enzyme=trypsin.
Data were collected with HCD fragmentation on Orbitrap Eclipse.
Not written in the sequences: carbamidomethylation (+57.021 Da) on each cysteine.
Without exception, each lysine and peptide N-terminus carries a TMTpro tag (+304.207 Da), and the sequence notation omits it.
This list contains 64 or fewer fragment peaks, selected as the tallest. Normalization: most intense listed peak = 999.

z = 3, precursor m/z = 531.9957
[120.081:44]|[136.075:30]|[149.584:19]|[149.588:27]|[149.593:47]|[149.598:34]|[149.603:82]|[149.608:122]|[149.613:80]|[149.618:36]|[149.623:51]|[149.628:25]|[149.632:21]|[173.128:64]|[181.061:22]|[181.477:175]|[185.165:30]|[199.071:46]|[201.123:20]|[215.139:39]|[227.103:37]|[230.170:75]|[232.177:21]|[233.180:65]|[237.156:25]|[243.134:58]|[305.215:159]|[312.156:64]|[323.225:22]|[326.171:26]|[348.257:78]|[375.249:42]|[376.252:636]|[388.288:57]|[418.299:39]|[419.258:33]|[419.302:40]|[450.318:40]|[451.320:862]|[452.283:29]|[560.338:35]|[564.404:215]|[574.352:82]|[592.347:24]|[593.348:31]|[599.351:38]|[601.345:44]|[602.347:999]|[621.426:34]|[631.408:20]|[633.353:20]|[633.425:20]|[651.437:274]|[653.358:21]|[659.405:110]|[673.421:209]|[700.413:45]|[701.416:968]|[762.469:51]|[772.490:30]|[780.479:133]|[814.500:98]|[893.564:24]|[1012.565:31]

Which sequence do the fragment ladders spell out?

Since the precursor at m/z 531.9957 has charge 3+, its neutral mass is 1592.965 Da.

The y series goes from the C-terminus, and its starting value is water plus a proton (19.018):
y1 451.320: +432.302 = K(+304.21)
y2 564.404: +113.084 = L/I
y3 651.437: +87.033 = S
y4 780.479: +129.042 = E
y5 893.564: +113.085 = L/I
MH+ minus the last y ion: 700.41 = an unread stretch

b series, reading in from the N-terminus, initial value a proton (1.007):
b1 376.252: +375.245 = A with the terminal +304.21
b3 602.347: +226.095 = possibly E + P (order not shown)
b4 701.416: +99.069 = V
b5 814.500: +113.084 = L/I

These steps get as far as A[gap 226.095]VLESLK, leaving the gaps open. Each L may be isoleucine.

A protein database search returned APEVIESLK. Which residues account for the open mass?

Gap 226.095 -> PE (226.095)
Calculated mass 1592.963 Da; observed 1592.965 Da.

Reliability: almost certain
What each peak is: b3+ (602.35) | b4+ (701.42) | y1+ (451.32) | b1+ (376.25) | y3+ (651.44) | y2+ (564.40) | a4+ (673.42) | whole tag (305.22) | y4+ (780.48) | b5+ (814.50) | a3+ (574.35) | a1+ (348.26) | int(SL-CO) (173.13) | int(IE) (243.13) | y4-H2O+ (762.47) | int(IE-CO) (215.14) | int(PE) (227.10) | b7-H2O+ (1012.57) | int(PEV) (326.17) | y5+ (893.56) | int(SL) (201.12) | y3-H2O+ (633.43)